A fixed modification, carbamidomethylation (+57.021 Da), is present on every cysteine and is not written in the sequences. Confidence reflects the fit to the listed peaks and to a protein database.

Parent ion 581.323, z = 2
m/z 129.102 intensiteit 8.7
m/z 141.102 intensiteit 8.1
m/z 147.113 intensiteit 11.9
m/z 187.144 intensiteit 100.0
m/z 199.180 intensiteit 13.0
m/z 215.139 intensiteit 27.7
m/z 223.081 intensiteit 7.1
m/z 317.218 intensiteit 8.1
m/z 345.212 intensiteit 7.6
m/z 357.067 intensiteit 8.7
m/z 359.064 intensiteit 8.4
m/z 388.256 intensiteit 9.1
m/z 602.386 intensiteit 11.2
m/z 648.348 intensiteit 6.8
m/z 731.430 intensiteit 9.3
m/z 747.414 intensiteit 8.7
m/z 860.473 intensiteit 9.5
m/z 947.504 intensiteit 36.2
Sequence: TLSEETLAAVK
Match confidence: secure
Elemental formula: C50H88N12O19
Theoretical neutral mass: 1160.6289 Da
Explained intensity: 77%
Bond coverage: 7 of 10
Stretches of unproven order: T1-L2, T6-L7, A9-V10
Fragment ions:
| m/z | ion |
|---|---|
| 147.11 | y1 |
| 317.22 | y3 |
| 388.26 | y4 |
| 602.39 | y6 |
| 731.43 | y7 |
| 860.47 | y8 |
| 947.50 | y9 |
| 215.14 | b2 |
| 129.10 | y1-H2O |
| 187.14 | a2 |

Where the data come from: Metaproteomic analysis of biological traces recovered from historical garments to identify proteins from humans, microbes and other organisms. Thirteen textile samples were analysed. The sample: material: biological traces on historical clothing; extract: SDS-PAGE single band, trypsin digest. Digestion protease: trypsin. Spectra were acquired on Orbitrap Astral.